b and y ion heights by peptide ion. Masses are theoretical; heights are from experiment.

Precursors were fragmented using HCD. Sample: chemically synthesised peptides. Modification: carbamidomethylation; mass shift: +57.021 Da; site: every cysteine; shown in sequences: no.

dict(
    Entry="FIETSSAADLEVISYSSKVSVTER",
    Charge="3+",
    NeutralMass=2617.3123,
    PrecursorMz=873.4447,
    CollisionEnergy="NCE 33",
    peaks=[(175.1190, 253, "y1"), (261.1598, 795, "b2"), (390.2024, 245, "b3"), (405.2092, 194, "y3"), (491.2500, 113, "b4"), (496.7722, 54, "y9^2"), (504.2776, 60, "y4"), (578.3038, 46, "y10^2"), (591.3097, 345, "y5"), (621.8199, 141, "y11^2"), (678.3619, 184, "y12^2"), (690.3781, 219, "y6"), (727.8961, 126, "y13^2"), (792.4174, 144, "y14^2"), (818.4730, 117, "y7"), (848.9594, 163, "y15^2"), (905.5051, 253, "y8"), (906.4729, 231, "y16^2"), (941.9915, 233, "y17^2"), (977.5100, 133, "y18^2"), (992.5371, 521, "y9"), (1021.0261, 183, "y19^2"), (1064.5420, 172, "y20^2"), (1115.0659, 123, "y21^2"), (1155.6005, 303, "y10"), (1179.5872, 177, "y22^2"), (1242.6324, 1000, "y11"), (1355.7166, 660, "y12"), (1454.7849, 252, "y13"), (1583.8275, 222, "y14"), (1696.9116, 62, "y15"), (1811.9385, 74, "y16")]
)

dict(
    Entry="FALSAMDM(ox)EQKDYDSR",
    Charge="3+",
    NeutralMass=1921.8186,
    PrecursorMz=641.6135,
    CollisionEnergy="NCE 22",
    peaks=[(175.1190, 3, "y1"), (219.1128, 379, "b2"), (262.1510, 115, "y2"), (332.1969, 119, "b3"), (377.1779, 20, "y3"), (419.2289, 53, "b4"), (490.2660, 28, "b5"), (540.2413, 6, "y4"), (594.2535, 35, "y9^2"), (621.3065, 6, "b6"), (651.7670, 79, "y10^2"), (692.2996, 8, "b12^2"), (717.2872, 228, "y11^2"), (752.8058, 343, "y12^2"), (796.3218, 936, "y13^2"), (831.3447, 56, "b14^2"), (852.8638, 1000, "y14^2"), (888.3824, 203, "y15^2")]
)

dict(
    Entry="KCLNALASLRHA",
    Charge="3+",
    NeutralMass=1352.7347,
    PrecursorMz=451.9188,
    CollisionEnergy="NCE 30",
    peaks=[(227.1139, 86, "y2"), (258.6336, 54, "b4^2"), (289.1329, 25, "b2"), (292.1692, 126, "y5^2"), (294.1521, 42, "b5^2"), (327.6877, 162, "y6^2"), (350.6942, 28, "b6^2"), (383.2150, 77, "y3"), (384.2298, 35, "y7^2"), (402.2169, 22, "b3"), (476.7698, 25, "y9^2"), (496.2990, 132, "y4"), (516.2599, 125, "b4"), (533.3118, 43, "y10^2"), (564.3214, 68, "b10^2"), (583.3311, 679, "y5"), (587.2970, 778, "b5"), (613.3271, 140, "y11^2"), (632.8508, 26, "b11^2"), (654.3682, 1000, "y6"), (700.3810, 110, "b6"), (767.4523, 94, "y7"), (771.4182, 41, "b7"), (838.4894, 39, "y8"), (858.4502, 16, "b8"), (952.5323, 41, "y9")]
)

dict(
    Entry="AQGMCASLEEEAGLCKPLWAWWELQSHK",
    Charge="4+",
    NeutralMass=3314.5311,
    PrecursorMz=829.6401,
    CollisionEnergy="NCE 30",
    peaks=[(147.1128, 327, "y1"), (200.1030, 1000, "b2"), (257.1244, 826, "b3"), (284.1717, 193, "y2"), (371.1981, 433, "y6^2"), (371.2037, 433, "y3"), (388.1649, 94, "b4"), (464.2378, 120, "y7^2"), (499.2623, 296, "y4"), (557.2775, 147, "y8^2"), (612.3464, 421, "y5"), (619.2327, 107, "b6"), (741.3890, 675, "y6"), (742.3777, 370, "y11^2"), (790.9041, 208, "y12^2"), (854.9515, 157, "y13^2"), (927.4683, 875, "y7"), (991.5089, 222, "y15^2"), (1020.0197, 271, "y16^2"), (1055.5382, 502, "y17^2"), (1113.5476, 528, "y8"), (1184.5808, 653, "y19^2"), (1184.5847, 653, "y9"), (1305.6442, 123, "y21^2"), (1349.1602, 255, "y22^2"), (1370.6641, 205, "y10"), (1580.8009, 466, "y12")]
)

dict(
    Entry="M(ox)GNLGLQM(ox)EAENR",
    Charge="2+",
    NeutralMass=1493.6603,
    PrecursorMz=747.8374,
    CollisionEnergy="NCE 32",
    peaks=[(175.1190, 535, "y1"), (205.0641, 1000, "b2"), (289.1619, 331, "y2"), (319.1071, 649, "b3"), (418.2045, 183, "y3"), (432.1911, 221, "b4"), (489.2416, 270, "y4"), (618.2842, 334, "y5"), (730.3552, 254, "b7"), (765.3196, 436, "y6"), (893.3782, 461, "y7"), (1006.4622, 295, "y8"), (1063.4836, 898, "y9"), (1176.5677, 259, "y10")]
)

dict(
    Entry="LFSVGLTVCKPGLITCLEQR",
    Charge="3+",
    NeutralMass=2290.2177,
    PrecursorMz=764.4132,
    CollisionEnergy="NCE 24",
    peaks=[(175.1190, 44, "y1"), (261.1598, 328, "b2"), (303.1775, 45, "y2"), (348.1918, 199, "b3"), (403.6949, 26, "y6^2"), (432.2201, 13, "y3"), (447.2602, 36, "b4"), (504.2816, 50, "b5"), (545.3042, 23, "y4"), (593.8161, 63, "y10^2"), (617.3657, 47, "b6"), (657.8635, 49, "y11^2"), (705.3348, 42, "y5"), (718.4134, 21, "b7"), (737.8789, 214, "y12^2"), (787.4131, 222, "y13^2"), (806.3825, 107, "y6"), (837.9370, 550, "y14^2"), (894.4789, 237, "y15^2"), (919.4666, 51, "y7"), (922.9897, 1000, "y16^2"), (972.5239, 192, "y17^2"), (1016.0399, 656, "y18^2"), (1089.5721, 55, "y9"), (1089.5741, 55, "y19^2"), (1186.6249, 135, "y10")]
)

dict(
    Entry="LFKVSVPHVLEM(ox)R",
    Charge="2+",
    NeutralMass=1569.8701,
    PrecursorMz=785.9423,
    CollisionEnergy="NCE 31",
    peaks=[(175.1190, 77, "y1"), (261.1598, 75, "b2"), (322.1544, 78, "y2"), (389.2547, 97, "b3"), (449.2342, 72, "y7^2"), (451.1969, 42, "y3"), (488.3231, 356, "b4"), (498.7684, 14, "y8^2"), (542.2844, 15, "y9^2"), (564.2810, 76, "y4"), (575.3552, 125, "b5"), (591.8186, 39, "y10^2"), (655.8661, 247, "y11^2"), (663.3494, 40, "y5"), (674.4236, 239, "b6"), (729.4003, 72, "y12^2"), (800.4083, 34, "y6"), (897.4611, 1000, "y7"), (908.5353, 13, "b8"), (996.5295, 110, "y8"), (1007.6036, 30, "b9"), (1083.5615, 436, "y9"), (1182.6300, 218, "y10"), (1249.7303, 24, "b11"), (1310.7250, 36, "y11")]
)

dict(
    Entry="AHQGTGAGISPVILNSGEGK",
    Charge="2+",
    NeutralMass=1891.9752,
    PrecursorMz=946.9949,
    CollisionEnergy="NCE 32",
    peaks=[(147.1128, 42, "y1"), (204.1343, 214, "y2"), (209.1033, 1000, "b2"), (333.1768, 58, "y3"), (337.1619, 479, "b3"), (390.1983, 172, "y4"), (394.1833, 79, "b4"), (477.2303, 377, "y5"), (495.2310, 92, "b5"), (552.2525, 105, "b6"), (591.2733, 409, "y6"), (623.2896, 190, "b7"), (680.3110, 177, "b8"), (704.3574, 469, "y7"), (793.3951, 266, "b9"), (817.4414, 245, "y8"), (842.9468, 38, "y18^2"), (880.4272, 218, "b10"), (911.4763, 118, "y19^2"), (1013.5626, 409, "y10"), (1076.5483, 151, "b12"), (1100.5946, 438, "y11"), (1189.6324, 120, "b13"), (1213.6787, 28, "y12"), (1270.7002, 226, "y13"), (1302.7164, 83, "b14"), (1341.7373, 58, "y14"), (1398.7587, 164, "y15"), (1499.8064, 65, "y16"), (1556.8279, 175, "y17"), (1684.8865, 52, "y18")]
)

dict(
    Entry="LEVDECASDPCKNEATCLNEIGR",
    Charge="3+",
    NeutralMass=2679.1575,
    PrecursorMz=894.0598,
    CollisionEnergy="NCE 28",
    peaks=[(175.1190, 40, "y1"), (232.1404, 149, "y2"), (243.1339, 1000, "b2"), (342.2024, 94, "b3"), (345.2245, 95, "y3"), (431.2160, 47, "y7^2"), (457.2293, 103, "b4"), (474.2671, 62, "y4"), (481.7398, 34, "y8^2"), (586.2719, 64, "b5"), (588.3100, 190, "y5"), (701.3940, 136, "y6"), (702.8486, 61, "y12^2"), (746.3026, 37, "b6"), (759.8136, 16, "b13^2"), (782.8640, 18, "y13^2"), (817.3397, 42, "b7"), (824.3349, 70, "b14^2"), (831.3903, 709, "y14^2"), (859.8535, 19, "b15^2"), (861.4247, 223, "y7"), (888.9038, 94, "y15^2"), (910.3773, 26, "b16^2"), (932.4198, 195, "y16^2"), (962.4724, 340, "y8"), (967.9384, 202, "y17^2"), (1019.3986, 81, "b9"), (1033.5095, 235, "y9"), (1047.9537, 282, "y18^2"), (1103.9561, 69, "b19^2"), (1112.4750, 147, "y19^2"), (1169.9885, 437, "y20^2"), (1219.5227, 473, "y21^2"), (1276.5950, 133, "y11"), (1284.0439, 55, "y22^2"), (1404.6899, 26, "y12"), (1661.7734, 63, "y14")]
)

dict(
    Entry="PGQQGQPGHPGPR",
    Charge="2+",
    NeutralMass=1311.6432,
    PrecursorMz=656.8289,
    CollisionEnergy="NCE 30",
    peaks=[(283.1401, 213, "b3"), (411.1987, 139, "b4"), (426.2459, 559, "y4"), (579.7917, 58, "y11^2"), (596.2787, 202, "b6"), (608.3025, 115, "y12^2"), (717.3791, 1000, "y7"), (845.4377, 42, "y8"), (887.4119, 323, "b9"), (902.4591, 275, "y9"), (1030.5177, 192, "y10")]
)